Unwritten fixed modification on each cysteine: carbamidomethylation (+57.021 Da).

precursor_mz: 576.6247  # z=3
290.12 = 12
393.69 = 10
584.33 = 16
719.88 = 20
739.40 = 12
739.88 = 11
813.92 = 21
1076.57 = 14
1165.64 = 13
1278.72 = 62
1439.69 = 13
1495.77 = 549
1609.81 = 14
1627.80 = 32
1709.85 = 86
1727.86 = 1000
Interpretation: TMGCLATTHSK[Lactyl]AIHK
Assignment confidence: doubtful
Measured neutral mass: 1726.852 Da
Ion assignments:
- p, 1727.86
- y13, 1495.77
- y11, 1278.72
- y14²⁺, 813.92
- y12²⁺, 719.88
- y9-H2O, 1076.57
- y14-NH3, 1609.81
- y10, 1165.64
- b3, 290.12
- y13-NH3²⁺, 739.88

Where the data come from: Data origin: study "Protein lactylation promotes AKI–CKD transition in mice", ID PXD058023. Sample from Mus musculus. Conditions of this sample: material: kidney. Protein cleavage by trypsin. Recorded on timsTOF Pro. These are deconvoluted peaks, so an ion of higher charge, the precursor included, can appear at its 1+ m/z.